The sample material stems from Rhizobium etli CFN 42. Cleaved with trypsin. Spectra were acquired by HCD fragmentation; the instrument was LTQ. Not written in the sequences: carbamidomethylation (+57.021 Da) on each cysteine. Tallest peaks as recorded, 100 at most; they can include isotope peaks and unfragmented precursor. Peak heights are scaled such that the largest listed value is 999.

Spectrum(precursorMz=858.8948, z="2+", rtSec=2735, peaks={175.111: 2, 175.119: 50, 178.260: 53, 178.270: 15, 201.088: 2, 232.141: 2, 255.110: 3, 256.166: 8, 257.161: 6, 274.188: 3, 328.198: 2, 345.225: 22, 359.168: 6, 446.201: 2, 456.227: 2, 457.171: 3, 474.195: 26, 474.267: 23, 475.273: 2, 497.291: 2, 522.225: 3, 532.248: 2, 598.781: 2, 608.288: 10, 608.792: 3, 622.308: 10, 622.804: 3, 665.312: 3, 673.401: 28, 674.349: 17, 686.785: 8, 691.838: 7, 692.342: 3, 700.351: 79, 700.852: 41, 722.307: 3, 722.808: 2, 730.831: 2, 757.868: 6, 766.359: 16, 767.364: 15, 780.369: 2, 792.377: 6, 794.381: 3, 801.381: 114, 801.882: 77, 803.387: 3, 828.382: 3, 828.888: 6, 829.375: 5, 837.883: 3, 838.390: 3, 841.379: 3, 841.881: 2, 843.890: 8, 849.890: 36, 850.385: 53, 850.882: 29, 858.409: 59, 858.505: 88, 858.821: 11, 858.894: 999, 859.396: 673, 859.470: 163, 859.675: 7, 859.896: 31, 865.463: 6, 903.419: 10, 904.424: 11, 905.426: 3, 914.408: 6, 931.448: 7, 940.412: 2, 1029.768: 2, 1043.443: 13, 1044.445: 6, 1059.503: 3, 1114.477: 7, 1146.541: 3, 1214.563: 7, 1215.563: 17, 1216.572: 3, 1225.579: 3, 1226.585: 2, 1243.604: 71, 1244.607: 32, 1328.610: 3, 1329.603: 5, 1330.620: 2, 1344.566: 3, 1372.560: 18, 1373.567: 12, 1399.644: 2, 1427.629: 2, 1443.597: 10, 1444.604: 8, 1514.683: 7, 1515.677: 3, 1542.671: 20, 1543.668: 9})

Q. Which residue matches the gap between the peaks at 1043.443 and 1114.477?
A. Observed 71.034, residue mass 71.037, matched to alanine (A).

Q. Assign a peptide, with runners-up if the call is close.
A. DSDRPSQQEAEEAVR (confidence 99%)

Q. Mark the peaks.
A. 175.119 y1; 201.088 internal-EA; 257.161 y2-NH3; 274.188 y2; 328.198 y3-NH3; 345.225 y3; 359.168 internal-SDR; 446.201 a4; 457.171 b4-NH3; 474.195 b4; 474.267 y4; 475.273 y4 isotope; 522.225 b9++; 674.349 y6; 686.785 b12++; 691.838 y12-NH3++; 692.342 y12-NH3++ isotope; 700.351 y12++; 700.852 y12++ isotope; 722.307 b13++; 722.808 b13++ isotope; 757.868 y13++; 792.377 y14-H2O++; 801.381 y14++; 801.882 y14++ isotope; 803.387 y7; 849.890 precursor-H2O++; 850.385 precursor-NH3++; 850.882 precursor-NH3++ isotope; 858.894 precursor++; 859.396 precursor++ isotope; 859.896 precursor++ 2nd isotope; 931.448 y8; 1043.443 b9; 1044.445 b9 isotope; 1059.503 y9; 1114.477 b10; 1146.541 y10; 1225.579 y11-H2O; 1226.585 y11-H2O isotope; 1243.604 y11; 1244.607 y11 isotope; 1344.566 a12; 1372.560 b12; 1373.567 b12 isotope; 1443.597 b13; 1444.604 b13 isotope; 1514.683 a14; 1515.677 a14 isotope; 1542.671 b14; 1543.668 b14 isotope